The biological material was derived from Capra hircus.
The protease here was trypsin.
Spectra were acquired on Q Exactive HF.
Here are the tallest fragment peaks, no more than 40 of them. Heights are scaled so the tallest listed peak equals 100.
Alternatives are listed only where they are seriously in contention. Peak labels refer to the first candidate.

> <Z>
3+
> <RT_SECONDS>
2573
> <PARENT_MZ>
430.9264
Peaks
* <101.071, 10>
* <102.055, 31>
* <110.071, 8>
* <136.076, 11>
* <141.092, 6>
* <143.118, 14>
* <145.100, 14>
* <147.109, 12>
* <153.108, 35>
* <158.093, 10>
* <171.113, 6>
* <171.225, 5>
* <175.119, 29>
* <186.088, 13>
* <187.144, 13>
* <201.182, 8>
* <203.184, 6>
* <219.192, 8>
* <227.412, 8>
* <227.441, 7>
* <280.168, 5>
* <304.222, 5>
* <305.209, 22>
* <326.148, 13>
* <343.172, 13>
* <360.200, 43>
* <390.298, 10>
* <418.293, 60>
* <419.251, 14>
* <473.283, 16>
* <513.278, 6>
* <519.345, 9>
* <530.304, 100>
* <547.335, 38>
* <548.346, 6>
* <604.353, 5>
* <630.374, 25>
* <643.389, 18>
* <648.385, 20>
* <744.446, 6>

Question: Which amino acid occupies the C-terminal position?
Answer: Arginine, symbol R.

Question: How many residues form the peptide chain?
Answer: Peptide length = 9 residues.

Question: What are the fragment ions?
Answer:
101.071,Q immonium
102.055,E immonium
143.118,internal-LG-28
158.093,y1-17
171.113,internal-LG
175.119,y1
186.088,internal-GQ
343.172,y3-17
360.200,y3
390.298,a1
418.293,b1
473.283,y4
513.278,y5-17
519.345,a2
530.304,y5
547.335,b2
630.374,b3-18
643.389,y6
648.385,b3
744.446,y7

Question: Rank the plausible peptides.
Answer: (itraq8)-LETLGIGQR (prob. 99%)

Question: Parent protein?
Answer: Methionine adenosyltransferase 2 subunit beta (MAT2B, A0A8C2QS84), residues 381 to 389.